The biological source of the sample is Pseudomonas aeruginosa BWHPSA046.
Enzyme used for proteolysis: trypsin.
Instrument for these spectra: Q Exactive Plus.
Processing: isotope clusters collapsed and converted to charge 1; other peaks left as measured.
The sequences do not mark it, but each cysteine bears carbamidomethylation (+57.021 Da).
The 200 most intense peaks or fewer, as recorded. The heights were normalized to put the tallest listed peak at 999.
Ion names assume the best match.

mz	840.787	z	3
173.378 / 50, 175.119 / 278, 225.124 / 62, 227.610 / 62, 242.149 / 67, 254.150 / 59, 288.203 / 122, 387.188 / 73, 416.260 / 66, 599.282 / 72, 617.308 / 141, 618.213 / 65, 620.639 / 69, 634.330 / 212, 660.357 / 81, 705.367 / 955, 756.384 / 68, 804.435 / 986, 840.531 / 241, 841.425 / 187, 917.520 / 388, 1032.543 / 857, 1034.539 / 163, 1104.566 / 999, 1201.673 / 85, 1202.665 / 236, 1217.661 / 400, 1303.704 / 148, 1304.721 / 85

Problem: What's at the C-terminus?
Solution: Arginine, R.

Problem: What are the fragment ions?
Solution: y1 = 175.119 | y2 = 288.203 | y3 = 416.260 | y4 = 634.330 | y5 = 705.367 | y6 = 804.435 | y7 = 917.520 | y8 = 1032.543 | y10 = 1202.665 | y11 = 1303.704 | b2 = 242.149 | b10 = 1104.566 | b11 = 1217.661 | y4-NH3 = 617.308 | b2-NH3 = 225.124 | internal TGLD = 387.188

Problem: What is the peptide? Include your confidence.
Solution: LQVEHPVTEAITGLDLVAW[Dioxidation]QIR
Match confidence: high, 90%